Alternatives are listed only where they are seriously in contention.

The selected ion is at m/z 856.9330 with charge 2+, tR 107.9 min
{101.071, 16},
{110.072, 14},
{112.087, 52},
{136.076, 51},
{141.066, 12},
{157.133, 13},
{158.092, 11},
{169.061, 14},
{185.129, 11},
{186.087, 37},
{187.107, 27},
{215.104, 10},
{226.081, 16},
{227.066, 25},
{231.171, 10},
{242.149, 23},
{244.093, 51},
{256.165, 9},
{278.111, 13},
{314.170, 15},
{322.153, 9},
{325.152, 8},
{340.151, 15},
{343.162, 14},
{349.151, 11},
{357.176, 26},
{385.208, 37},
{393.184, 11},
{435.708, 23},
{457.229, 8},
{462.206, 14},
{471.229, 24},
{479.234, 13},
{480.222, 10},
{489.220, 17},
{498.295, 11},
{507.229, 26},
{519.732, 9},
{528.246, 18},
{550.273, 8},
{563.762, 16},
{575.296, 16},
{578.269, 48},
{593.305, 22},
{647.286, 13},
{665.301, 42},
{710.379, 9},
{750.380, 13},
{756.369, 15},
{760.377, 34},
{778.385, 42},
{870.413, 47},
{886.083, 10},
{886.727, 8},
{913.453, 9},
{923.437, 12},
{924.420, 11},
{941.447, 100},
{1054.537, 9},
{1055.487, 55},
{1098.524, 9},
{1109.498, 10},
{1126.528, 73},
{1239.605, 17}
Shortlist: {"ANPSHASLYNALQDVL": "very strong"}
Modified residues: none | Chemical formula: C75H117N21O25
Fragment annotation: 231.171 = y2 | 186.087 = b2 | 507.229 = b5 | 578.269 = b6 | 665.301 = b7 | 778.385 = b8 | 941.447 = b9 | 471.229 = b9^2 | 1055.487 = b10 | 528.246 = b10^2 | 1126.528 = b11 | 563.762 = b11^2 | 1239.605 = b12 | 457.229 = y4-NH3 | 169.061 = b2-NH3 | 489.220 = b5-H2O | 647.286 = b7-H2O | 760.377 = b8-H2O | 923.437 = b9-H2O | 924.420 = b9-NH3 | 519.732 = b10-NH3^2 | 1109.498 = b11-NH3 | 158.092 = a2 | 479.234 = a5 | 550.273 = a6 | 913.453 = a9 | 157.133 = int. AL-CO | 185.129 = int. AL | 187.107 = int. DV-CO | 215.104 = int. DV | 242.149 = int. LQ | 244.093 = int. QD | 278.111 = int. YN | 322.153 = int. PSH | 343.162 = int. QDV | 349.151 = int. YNA | 357.176 = int. LQD | 480.222 = int. PSHAS | 593.305 = int. PSHASL | 101.071 = Imm-Q | 110.072 = Imm-H | 136.076 = Imm-Y

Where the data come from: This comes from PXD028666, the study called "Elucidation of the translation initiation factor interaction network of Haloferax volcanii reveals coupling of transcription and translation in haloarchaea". The material is from Haloferax volcanii. Recorded for this sample: material: cytoplasmic extract, nickel affinity eluate; extract: His6-tag co-affinity isolation, tryptic digest. The protease used was trypsin. Fragmentation by HCD; spectra measured on LTQ Orbitrap Velos.